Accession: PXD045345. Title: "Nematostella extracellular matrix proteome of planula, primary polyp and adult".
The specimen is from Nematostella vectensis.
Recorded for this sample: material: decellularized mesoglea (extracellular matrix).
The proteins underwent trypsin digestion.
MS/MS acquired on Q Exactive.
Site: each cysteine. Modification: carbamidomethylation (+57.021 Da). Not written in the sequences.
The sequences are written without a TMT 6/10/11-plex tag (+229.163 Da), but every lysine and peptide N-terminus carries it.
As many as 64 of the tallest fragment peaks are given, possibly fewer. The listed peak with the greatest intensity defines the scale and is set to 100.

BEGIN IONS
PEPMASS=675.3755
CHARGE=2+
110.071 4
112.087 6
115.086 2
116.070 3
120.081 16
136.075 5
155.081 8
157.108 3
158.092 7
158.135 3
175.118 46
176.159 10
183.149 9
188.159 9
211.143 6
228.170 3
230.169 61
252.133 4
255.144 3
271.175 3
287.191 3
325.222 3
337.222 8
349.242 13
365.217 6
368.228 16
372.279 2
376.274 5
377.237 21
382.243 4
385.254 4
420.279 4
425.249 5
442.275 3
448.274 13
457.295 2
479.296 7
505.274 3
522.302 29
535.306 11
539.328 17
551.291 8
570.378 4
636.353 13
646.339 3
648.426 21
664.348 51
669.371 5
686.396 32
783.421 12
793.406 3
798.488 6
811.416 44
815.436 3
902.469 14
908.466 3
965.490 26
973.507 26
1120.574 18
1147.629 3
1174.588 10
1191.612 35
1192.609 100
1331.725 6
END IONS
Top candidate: FASEFPGPLR
Estimated probability: 0.99
PTMs: only the fixed ones
Elemental formula: C61[13C]4H97N14[15N]O16
Monoisotopic mass: 1348.7342 Da
Error: +1.6 ppm
Intensity explained: 65%
Protein: Importin N-terminal domain-containing protein (NEMVEDRAFT_v1g243273, A7S6U9)
Species: Nematostella vectensis
Neutral mass: 1348.736 Da
Annotated peaks:
- imm. R-NH3, 112.087
- imm. F, 120.081
- int PG, 155.081
- y1-H2O, 157.108
- y1-NH3, 158.092
- y1, 175.118
- int PL-CO, 183.149
- int PL, 211.143
- whole tag, 230.169
- int PGP, 252.133
- y2-NH3, 271.175
- a1, 349.242
- int PGPL, 365.217
- y3-NH3, 368.228
- b1, 377.237
- y3, 385.254
- a2, 420.279
- y4-NH3, 425.249
- y4, 442.275
- b2, 448.274
- y5-NH3, 522.302
- b3, 535.306
- y5, 539.328
- a4, 636.353
- b4-H2O, 646.339
- b4, 664.348
- y6-NH3, 669.371
- y6, 686.396
- a5, 783.421
- b5-H2O, 793.406
- b5, 811.416
- y7, 815.436
- y8, 902.469
- b6, 908.466
- b7, 965.490
- y9, 973.507